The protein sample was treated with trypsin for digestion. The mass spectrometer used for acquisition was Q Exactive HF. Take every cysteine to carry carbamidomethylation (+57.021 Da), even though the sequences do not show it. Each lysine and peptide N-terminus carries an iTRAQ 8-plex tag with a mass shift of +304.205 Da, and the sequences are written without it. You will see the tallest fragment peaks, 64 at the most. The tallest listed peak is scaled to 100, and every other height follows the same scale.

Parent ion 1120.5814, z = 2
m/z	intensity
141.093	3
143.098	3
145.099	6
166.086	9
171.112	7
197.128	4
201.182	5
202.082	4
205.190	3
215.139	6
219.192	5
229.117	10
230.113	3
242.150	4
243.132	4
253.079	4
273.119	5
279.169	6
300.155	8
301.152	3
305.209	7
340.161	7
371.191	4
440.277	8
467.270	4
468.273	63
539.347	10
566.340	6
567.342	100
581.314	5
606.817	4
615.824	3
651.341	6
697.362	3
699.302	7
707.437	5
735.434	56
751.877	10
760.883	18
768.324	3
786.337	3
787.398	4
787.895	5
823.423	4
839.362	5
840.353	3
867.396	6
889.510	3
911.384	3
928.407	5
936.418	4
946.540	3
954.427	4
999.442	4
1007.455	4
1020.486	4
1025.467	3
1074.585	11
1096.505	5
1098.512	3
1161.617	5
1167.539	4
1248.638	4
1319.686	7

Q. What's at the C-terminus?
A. F = phenylalanine.

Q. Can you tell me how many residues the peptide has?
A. It has 20 residues.

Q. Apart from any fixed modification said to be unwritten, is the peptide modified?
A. Nope.

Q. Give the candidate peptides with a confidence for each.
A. YVPAPGGQSSANSAAAVEIF (99%)

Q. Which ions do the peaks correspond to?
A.
| m/z | ion |
|---|---|
| 567.342 | b2+ |
| 468.273 | b1+ |
| 735.434 | b4+ |
| 1074.585 | b8+ |
| 229.117 | int VE |
| 539.347 | a2+ |
| 166.086 | y1+ |
| 300.155 | int AVE |
| 440.277 | a1+ |
| 340.161 | int PGGQ |
| 171.112 | int AV |
| 1319.686 | b11+ |
| 215.139 | int EI-CO |
| 279.169 | y2+ |
| 1161.617 | b9+ |
| 707.437 | a4+ |
| 273.119 | int GQS |
| 1248.638 | b10+ |
| 371.191 | int AAVE |
| 243.132 | int EI |
| 197.128 | int VP |
| 202.082 | int NS |
| 242.150 | int AAV |
| 301.152 | int SAAA |
| 946.540 | b7+ |
| 889.510 | b6+ |
| 230.113 | int SAA |